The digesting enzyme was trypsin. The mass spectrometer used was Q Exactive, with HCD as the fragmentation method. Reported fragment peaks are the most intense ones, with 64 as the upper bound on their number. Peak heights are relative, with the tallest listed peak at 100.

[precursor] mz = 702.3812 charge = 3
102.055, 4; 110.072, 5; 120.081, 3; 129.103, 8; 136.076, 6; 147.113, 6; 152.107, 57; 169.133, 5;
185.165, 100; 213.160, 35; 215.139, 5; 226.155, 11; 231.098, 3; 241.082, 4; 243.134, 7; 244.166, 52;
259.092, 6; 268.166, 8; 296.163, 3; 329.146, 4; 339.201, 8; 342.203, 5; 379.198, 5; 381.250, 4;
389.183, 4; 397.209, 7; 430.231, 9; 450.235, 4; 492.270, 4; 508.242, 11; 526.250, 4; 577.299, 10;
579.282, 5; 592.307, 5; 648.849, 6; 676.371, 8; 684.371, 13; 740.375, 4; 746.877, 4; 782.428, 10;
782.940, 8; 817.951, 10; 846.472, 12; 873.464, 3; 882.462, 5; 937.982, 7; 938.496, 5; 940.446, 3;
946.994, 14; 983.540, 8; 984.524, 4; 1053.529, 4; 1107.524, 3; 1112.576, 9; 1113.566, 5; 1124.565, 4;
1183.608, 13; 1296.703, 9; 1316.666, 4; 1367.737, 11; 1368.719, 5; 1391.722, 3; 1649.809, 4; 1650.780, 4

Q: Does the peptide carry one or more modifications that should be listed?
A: Reportable modification: yes; crotonylation on K6.

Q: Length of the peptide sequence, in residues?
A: Number of residues: 19.

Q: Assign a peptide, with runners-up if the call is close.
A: {"VIEEAK[+68.0262]ALAEHGIVFGEPK": 0.99}

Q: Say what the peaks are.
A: y1 = 147.113; y2 = 244.166; y4 = 430.231; y5 = 577.299; y6 = 676.371; y8 = 846.472; y9 = 983.540; y9++ = 492.270; y10 = 1112.576; y11 = 1183.608; y11++ = 592.307; y12 = 1296.703; y12++ = 648.849; y13 = 1367.737; y13++ = 684.371; y14++ = 782.428; y15++ = 817.951; y16++ = 882.462; y17++ = 946.994; b2 = 213.160; b3 = 342.203; y1-H2O = 129.103; y2-H2O = 226.155; y16-H2O++ = 873.464; y17-H2O++ = 937.982; a2 = 185.165; internal-IE-CO = 215.139; internal-EE-CO = 231.098; internal-EE-H2O = 241.082; internal-IE = 243.134; internal-EE = 259.092; internal-AK[+68.0262] = 268.166; internal-AK[+68.0262]A = 339.201; internal-EAK[+68.0262]-H2O = 379.198; internal-K[+68.0262]AL = 381.250; internal-EAK[+68.0262] = 397.209; internal-EEAK[+68.0262] = 526.250; Imm-E = 102.055; Imm-H = 110.072; Imm-F = 120.081

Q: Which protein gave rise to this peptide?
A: Dihydrolipoyl dehydrogenase (lpdA, P0A9P2), residues 62 to 80.

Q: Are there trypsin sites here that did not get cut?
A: Missed sites: 0.

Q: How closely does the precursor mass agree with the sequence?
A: A theoretical m/z of 702.3808 puts the error at +0.6 ppm.